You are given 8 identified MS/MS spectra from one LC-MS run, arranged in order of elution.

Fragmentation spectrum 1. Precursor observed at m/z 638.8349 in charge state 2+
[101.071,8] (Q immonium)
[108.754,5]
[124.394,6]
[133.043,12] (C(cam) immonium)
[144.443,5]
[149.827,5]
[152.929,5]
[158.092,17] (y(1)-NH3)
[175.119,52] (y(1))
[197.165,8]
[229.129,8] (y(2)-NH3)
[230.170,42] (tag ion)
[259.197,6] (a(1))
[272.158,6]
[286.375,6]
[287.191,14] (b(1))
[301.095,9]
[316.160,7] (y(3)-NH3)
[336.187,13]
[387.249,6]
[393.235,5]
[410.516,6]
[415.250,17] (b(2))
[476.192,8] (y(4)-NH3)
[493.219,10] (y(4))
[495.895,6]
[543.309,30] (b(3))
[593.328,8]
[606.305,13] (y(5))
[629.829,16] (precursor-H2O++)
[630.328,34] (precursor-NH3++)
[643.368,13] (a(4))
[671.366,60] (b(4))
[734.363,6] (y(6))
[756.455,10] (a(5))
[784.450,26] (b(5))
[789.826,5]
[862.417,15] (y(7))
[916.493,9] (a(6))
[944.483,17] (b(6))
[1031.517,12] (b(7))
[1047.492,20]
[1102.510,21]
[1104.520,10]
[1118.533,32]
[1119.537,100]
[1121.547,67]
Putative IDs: {"[TMT6plex]-GQQQLC[Carbamidomethyl]SAR": "confident, 99%"}
Bonds covered: 8 of 8
Taxon: Gallus gallus
Neutral mass: 1275.655 Da

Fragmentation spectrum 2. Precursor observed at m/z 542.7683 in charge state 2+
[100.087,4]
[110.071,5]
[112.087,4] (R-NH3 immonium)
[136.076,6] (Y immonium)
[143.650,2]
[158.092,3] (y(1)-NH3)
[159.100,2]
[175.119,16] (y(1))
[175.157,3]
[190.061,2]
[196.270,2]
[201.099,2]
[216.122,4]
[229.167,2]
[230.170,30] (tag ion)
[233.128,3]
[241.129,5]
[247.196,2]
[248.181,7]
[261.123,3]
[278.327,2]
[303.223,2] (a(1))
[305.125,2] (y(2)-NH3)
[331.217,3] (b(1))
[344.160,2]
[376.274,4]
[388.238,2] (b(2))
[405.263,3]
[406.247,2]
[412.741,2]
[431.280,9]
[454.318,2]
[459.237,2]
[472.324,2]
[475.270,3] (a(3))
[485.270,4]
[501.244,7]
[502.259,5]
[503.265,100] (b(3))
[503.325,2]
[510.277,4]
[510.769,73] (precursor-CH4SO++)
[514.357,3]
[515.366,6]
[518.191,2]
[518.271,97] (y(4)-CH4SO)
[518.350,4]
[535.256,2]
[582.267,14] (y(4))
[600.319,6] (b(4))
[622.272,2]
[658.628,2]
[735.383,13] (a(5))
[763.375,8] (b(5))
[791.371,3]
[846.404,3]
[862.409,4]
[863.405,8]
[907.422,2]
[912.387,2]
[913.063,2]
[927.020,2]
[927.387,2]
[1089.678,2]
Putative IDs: {"[TMT6plex]-TGDPYM[Oxidation]R": "confident, 99%"}
Bonds covered: 6 of 6
Taxon: Gallus gallus
Neutral mass: 1083.522 Da

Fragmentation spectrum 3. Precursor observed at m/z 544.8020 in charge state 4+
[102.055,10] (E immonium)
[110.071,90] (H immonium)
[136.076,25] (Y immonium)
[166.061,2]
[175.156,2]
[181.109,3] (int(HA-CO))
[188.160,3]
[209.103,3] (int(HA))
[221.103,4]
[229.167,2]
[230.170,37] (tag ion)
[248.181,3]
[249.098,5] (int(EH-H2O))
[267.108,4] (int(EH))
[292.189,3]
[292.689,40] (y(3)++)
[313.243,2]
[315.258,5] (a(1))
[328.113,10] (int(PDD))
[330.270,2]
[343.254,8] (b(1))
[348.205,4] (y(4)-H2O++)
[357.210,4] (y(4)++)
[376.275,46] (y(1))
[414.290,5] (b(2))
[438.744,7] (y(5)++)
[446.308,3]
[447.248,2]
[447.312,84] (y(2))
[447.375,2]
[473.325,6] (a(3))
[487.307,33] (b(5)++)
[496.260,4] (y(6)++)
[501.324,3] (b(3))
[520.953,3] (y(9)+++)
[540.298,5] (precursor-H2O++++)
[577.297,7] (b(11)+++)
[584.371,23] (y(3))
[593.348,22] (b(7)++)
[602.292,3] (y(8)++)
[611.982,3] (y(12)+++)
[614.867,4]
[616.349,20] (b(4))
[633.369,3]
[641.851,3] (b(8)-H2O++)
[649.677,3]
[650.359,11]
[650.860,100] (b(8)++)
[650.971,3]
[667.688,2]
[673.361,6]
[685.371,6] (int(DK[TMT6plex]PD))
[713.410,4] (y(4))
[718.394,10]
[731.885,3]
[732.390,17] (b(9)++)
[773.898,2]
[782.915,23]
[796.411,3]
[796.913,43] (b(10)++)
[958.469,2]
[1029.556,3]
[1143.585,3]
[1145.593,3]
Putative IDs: {"[TMT6plex]-LASDK[TMT6plex]PDDYEHAK[TMT6plex]": "confident, 99%"}
Bonds covered: 11 of 12
Taxon: Gallus gallus
Neutral mass: 2175.179 Da

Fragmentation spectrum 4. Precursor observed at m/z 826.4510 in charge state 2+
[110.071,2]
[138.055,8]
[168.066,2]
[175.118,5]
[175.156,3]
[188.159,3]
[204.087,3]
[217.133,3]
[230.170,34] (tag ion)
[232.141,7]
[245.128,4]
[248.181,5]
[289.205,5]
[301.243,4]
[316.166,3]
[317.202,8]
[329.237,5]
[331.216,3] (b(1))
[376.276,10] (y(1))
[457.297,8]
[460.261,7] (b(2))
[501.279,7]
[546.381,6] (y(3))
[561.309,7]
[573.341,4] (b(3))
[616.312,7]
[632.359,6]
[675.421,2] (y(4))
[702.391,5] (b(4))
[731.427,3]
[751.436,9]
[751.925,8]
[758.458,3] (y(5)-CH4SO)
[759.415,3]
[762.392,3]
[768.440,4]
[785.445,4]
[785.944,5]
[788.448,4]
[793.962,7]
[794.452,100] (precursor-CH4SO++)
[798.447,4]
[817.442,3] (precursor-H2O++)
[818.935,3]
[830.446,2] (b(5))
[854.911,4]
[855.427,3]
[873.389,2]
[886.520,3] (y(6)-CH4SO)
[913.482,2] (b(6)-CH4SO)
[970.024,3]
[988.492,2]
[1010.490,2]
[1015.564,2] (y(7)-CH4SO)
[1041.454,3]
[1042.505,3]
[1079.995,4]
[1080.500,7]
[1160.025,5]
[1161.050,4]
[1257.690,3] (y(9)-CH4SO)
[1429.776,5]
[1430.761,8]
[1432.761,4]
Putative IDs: {"[TMT6plex]-TELEQM[Oxidation]EGLK[TMT6plex]": "probable, 90%"}
Bonds covered: 8 of 9
Taxon: Gallus gallus
Neutral mass: 1650.887 Da

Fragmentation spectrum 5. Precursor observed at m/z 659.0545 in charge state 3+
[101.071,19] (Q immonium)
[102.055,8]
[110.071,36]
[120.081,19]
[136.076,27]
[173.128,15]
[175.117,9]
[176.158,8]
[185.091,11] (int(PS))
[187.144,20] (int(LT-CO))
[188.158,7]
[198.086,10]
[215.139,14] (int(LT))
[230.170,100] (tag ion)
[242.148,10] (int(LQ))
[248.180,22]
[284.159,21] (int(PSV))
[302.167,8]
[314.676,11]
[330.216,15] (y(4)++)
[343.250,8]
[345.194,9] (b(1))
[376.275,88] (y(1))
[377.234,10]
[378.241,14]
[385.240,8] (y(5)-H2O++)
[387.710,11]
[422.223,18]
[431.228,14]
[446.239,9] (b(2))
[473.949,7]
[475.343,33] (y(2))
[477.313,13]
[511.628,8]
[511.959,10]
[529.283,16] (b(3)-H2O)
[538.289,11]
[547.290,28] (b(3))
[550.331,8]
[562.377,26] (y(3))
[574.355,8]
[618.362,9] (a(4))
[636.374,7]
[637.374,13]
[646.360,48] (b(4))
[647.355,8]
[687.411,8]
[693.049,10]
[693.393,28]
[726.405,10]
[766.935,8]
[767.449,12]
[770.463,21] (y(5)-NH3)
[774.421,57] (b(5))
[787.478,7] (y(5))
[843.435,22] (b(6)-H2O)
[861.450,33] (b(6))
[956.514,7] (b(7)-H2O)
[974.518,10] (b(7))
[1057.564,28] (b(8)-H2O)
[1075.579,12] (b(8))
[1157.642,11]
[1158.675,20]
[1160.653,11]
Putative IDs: {"[TMT6plex]-DTTVQSLTLQPSVK[TMT6plex]": "confident, 99%"}
Bonds covered: 13 of 13
Taxon: Gallus gallus
Neutral mass: 1974.142 Da

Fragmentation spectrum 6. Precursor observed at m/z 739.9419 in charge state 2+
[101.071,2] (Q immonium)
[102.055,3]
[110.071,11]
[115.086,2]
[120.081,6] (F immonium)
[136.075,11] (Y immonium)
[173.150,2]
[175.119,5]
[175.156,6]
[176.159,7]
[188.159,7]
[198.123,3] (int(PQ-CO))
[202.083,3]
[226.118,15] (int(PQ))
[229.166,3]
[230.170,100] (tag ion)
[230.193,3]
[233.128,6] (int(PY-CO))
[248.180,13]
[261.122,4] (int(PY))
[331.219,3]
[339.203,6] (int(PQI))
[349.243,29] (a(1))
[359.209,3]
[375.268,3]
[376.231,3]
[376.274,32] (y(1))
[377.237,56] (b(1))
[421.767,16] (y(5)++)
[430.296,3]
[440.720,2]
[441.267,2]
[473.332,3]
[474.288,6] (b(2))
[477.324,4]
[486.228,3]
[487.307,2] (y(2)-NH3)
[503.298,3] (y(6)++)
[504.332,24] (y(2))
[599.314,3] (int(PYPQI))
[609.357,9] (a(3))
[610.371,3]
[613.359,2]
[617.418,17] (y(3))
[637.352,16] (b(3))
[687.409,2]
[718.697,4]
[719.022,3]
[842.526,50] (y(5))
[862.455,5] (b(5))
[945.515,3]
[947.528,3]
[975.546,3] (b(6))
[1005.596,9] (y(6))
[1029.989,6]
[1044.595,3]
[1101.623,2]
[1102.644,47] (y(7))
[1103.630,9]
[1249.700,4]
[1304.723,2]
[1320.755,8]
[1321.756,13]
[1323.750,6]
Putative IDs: {"[TMT6plex]-FPYPQIQK[TMT6plex]": "confident, 99%"}
Bonds covered: 6 of 7
Taxon: Gallus gallus
Neutral mass: 1477.869 Da

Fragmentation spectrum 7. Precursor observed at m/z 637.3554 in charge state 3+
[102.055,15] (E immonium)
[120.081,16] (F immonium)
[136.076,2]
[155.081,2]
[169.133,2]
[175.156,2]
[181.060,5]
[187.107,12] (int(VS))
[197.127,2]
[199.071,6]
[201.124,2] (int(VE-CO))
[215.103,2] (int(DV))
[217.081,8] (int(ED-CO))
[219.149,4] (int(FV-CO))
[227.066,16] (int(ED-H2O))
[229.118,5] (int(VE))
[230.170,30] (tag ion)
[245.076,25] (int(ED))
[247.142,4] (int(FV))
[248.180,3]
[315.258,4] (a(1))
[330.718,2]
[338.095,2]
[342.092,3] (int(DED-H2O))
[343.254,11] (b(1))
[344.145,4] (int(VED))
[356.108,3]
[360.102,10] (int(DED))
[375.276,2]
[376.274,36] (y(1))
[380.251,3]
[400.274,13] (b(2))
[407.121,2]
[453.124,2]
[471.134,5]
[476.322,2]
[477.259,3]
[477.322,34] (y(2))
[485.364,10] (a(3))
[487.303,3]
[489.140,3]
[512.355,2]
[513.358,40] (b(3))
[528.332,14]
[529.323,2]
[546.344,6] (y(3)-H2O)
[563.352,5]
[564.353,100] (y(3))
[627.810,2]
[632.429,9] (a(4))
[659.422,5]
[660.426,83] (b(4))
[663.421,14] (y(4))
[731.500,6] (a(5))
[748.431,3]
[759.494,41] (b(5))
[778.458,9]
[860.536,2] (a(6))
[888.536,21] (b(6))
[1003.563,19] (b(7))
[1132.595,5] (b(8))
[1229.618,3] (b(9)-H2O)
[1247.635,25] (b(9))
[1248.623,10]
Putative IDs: {"[TMT6plex]-IGIFVEDEDVSTK[TMT6plex]": "confident, 99%"}
Bonds covered: 12 of 12
Taxon: Gallus gallus
Neutral mass: 1909.044 Da

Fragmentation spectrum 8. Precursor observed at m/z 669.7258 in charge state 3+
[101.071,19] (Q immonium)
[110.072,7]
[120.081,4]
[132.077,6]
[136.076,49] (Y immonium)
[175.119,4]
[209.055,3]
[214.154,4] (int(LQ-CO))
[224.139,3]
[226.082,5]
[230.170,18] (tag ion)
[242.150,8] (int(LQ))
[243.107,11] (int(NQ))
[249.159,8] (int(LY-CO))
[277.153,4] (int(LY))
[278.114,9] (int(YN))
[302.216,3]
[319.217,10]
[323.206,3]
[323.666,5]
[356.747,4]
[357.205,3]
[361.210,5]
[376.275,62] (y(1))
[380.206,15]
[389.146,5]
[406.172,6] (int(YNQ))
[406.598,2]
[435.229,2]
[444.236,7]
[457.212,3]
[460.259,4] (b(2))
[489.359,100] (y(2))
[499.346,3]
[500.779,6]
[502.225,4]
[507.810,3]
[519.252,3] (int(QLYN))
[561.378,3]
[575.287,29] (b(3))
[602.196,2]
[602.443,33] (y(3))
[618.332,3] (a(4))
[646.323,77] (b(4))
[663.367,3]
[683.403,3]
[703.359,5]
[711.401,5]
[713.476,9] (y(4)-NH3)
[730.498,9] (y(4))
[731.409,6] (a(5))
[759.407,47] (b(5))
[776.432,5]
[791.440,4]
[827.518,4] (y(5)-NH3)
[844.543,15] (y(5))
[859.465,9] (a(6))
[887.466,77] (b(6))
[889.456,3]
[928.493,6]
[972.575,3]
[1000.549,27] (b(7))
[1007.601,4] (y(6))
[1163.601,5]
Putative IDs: {"[TMT6plex]-TEDALQLYNQIIK[TMT6plex]": "probable, 90%"}
Bonds covered: 11 of 12
Neutral mass: 2006.156 Da

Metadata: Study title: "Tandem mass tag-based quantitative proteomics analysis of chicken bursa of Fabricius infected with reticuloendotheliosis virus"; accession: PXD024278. Origin (species): Gallus gallus. Recorded for this sample: strain: specific-pathogen-free chicken; material: bursa of Fabricius; fraction: 5. The digesting enzyme was trypsin. Spectra were acquired by HCD fragmentation; the instrument was Q Exactive Plus.